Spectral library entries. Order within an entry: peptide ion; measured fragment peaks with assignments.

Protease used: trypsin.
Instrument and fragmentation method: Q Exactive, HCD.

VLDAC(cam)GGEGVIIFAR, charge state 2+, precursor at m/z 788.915
- 1364.6688/47 y13
- 1249.6399/26 y12
- 1178.6000/67 y11
- 1144.5983/30
- 1116.5693/20
- 1070.5630/16
- 1034.5148/20
- 1031.5126/60
- 1018.5703/100 y10
- 996.0260/21
- 988.5109/82
- 981.4011/16
- 961.5460/29 y9
- 960.4749/50
- 958.4552/17
- 957.4638/29
- 887.4866/17
- 842.4481/22
- 780.3785/21
- 775.4902/40 y7
- 771.4030/18
- 731.4008/19
- 730.3817/20 y14-H2O++
- 692.3629/31
- 686.3459/42
- 619.3964/34 y5
- 506.3144/25 y4
- 416.2624/59
- 399.2267/20 b4
- 393.2249/35 y3
- 361.1869/45
- 328.1880/62 b3
- 322.1405/34
- 300.1546/16 internal LDA
- 277.1188/18
- 251.1023/18
- 246.1563/17 y2
- 242.1505/26
- 229.1171/17
- 226.1189/18
- 215.1395/18
- 214.1190/49
- 213.1600/43 b2
- 201.1236/26
- 200.1031/20
- 197.1290/19
- 187.0721/18
- 186.1238/44
- 185.1652/71 a2
- 185.1293/23
- 185.0927/19
- 175.1199/71 y1
- 173.1288/20
- 171.1131/22
- 159.0921/25
- 157.1338/19
- 147.1131/25
- 143.1180/28
- 136.0760/47
- 133.0435/17 immonium C(cam)
- 130.0866/36
- 129.1026/55
- 120.0813/60 immonium F
- 110.0720/27
Estimated probability: 0.99

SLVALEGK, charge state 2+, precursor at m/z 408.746
- 616.3669/40 y6
- 517.2988/25 y5
- 446.2612/12 y4
- 413.2401/2 internal VALE
- 333.1771/8 y3
- 315.1660/7 y3-H2O
- 308.6877/2 y6++
- 300.1920/3 b3
- 300.1575/1 internal LEG
- 284.1974/3 internal LVA
- 255.1710/1
- 243.1344/2 internal LE
- 204.1345/16 y2
- 201.1236/37 b2
- 186.1244/2 y2-H2O
- 185.1648/3
- 185.1287/3 internal AL
- 177.1022/1
- 173.1287/100 a2
- 171.1129/5 internal VA
- 147.1129/2 y1
- 143.1183/2 internal VA-CO
- 129.1024/3 y1-H2O
- 120.0812/2
- 96.8726/3
- 87.0561/4
- 86.0972/15 immonium L/I
- 72.0816/16 immonium V
- 68.4856/2
- 60.0453/3 a1
- 57.4778/1
Estimated probability: 0.99

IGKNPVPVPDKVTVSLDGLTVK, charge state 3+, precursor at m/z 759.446
- 1667.9813/11 y16
- 1471.8396/23 y14
- 1317.6958/10
- 1240.6686/11
- 1204.6058/25
- 1203.6089/16
- 1131.6771/18 y11
- 1091.5150/19
- 1090.5216/15
- 1033.5898/18
- 1032.6017/43 y10
- 1031.4434/16
- 1001.5242/12
- 989.5688/28 y19++
- 972.4745/100
- 962.4628/19
- 932.5462/65 y18++
- 931.5496/22 y9
- 899.4951/11
- 884.0167/10 y17++
- 834.4873/54 y16++
- 833.4093/16
- 832.4855/37 y8
- 805.4949/22 b8
- 753.7740/11 prec-NH3+++
- 750.3858/11
- 749.8934/48
- 749.3935/9
- 745.4494/8 y7
- 744.3273/11
- 736.4240/55 y14++
- 723.4331/11
- 722.4317/10
- 720.3313/10
- 703.0764/9
- 668.3531/13
- 646.3569/10
- 642.3672/10
- 640.3709/12 internal PDKVTV
- 636.8001/9
- 623.3651/14
- 609.3730/31 b6
- 555.2664/18
- 545.1996/33
- 517.3336/20 y5
- 517.2036/22
- 440.2527/14 internal VPDK
- 413.2514/60 b4
- 400.2296/12
- 396.2222/10 b4-NH3
- 395.2393/10 b4-H2O
- 341.1824/28 internal PDK
- 313.1873/23
- 311.1707/14 internal NPV
- 299.2077/17 b3
- 249.1602/11
- 242.1502/11
- 201.1230/10 internal VT
- 200.1032/16
- 199.1808/10
- 197.1286/21 internal PV
- 186.1238/25 internal GK
- 175.1192/21
- 169.1338/17 internal PV-CO
Estimated probability: 0.99

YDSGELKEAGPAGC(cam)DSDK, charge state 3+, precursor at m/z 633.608
- 1106.4418/18 y11
- 1065.5316/9
- 1051.5248/8
- 1050.4803/8 b10
- 1008.4638/9
- 977.3997/18 y10
- 974.4937/7
- 918.4483/7
- 906.3615/23 y9
- 868.3775/36 y17++
- 859.3706/10 y17-H2O++
- 849.3394/22 y8
- 810.8629/74 y16++
- 810.3566/6
- 801.8582/8 y16-H2O++
- 798.4516/8
- 767.3459/14 y15++
- 760.3806/10
- 752.2850/23 y7
- 715.3638/7
- 697.8275/14
- 681.2507/34 y6
- 674.3161/16 y13++
- 645.3574/8
- 625.8279/10
- 624.7966/11
- 617.7729/11 y12++
- 616.3273/18
- 615.3258/14
- 604.3464/7
- 582.3023/10
- 580.8033/16
- 573.2997/8
- 548.8032/9
- 548.3042/7
- 533.2666/8
- 518.3091/14
- 453.6859/7 y9++
- 425.1742/34 y8++
- 403.2852/20
- 402.2840/9
- 387.1883/8 internal SGEL
- 355.1253/6
- 349.1724/11 y3
- 322.1881/7
- 279.0977/39 b2
- 274.1032/12 internal SGE
- 251.1028/40 a2
- 244.1659/7
- 242.1872/6 internal LK
- 235.1079/8
- 233.0924/26
- 226.1186/7 internal AGP
- 207.1130/12
- 204.1347/10
- 201.1237/9
- 187.1444/8
- 175.1192/24
- 173.0921/8
- 171.1130/9
- 155.0819/8 internal GP
- 147.1130/18 y1
- 143.1183/7
- 136.0759/100 immonium Y
Estimated probability: 0.99